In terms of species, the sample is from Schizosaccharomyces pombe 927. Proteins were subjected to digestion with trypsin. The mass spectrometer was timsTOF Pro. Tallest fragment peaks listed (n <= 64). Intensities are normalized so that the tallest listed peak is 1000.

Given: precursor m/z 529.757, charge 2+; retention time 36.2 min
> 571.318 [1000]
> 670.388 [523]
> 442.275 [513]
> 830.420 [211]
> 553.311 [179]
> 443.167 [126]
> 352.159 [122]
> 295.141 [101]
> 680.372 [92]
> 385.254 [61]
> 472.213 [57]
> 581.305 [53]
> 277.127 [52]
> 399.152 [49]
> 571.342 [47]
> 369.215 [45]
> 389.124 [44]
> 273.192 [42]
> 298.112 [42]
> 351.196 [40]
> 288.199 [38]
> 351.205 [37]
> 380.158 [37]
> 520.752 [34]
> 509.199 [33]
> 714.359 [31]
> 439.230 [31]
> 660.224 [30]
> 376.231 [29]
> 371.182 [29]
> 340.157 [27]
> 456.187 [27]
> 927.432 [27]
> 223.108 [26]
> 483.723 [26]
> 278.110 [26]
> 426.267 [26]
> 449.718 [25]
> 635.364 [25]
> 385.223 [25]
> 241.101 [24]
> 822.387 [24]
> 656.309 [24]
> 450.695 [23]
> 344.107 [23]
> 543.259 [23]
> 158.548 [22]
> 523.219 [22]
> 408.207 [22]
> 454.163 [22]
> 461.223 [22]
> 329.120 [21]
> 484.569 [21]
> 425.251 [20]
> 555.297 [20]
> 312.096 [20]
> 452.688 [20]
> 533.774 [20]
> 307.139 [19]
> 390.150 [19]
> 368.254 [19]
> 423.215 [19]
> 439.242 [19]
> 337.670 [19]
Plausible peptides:
#1 GGNC(+57.02)VEGPIR, confident, 99%
Modifications: carbamidomethylation on C4
Molecular formula: C42H71N15O15S
Species: Schizosaccharomyces pombe
Neutral mass: 1057.499 Da
Assignments: 288.199 [y2]; 385.254 [y3]; 389.124 [b4]; 425.251 [y4-NH3]; 442.275 [y4]; 520.752 [p-H2O^2+]; 553.311 [y5-H2O]; 571.318 [y5]; 670.388 [y6]; 830.420 [y7]; 927.432 [y8-NH3]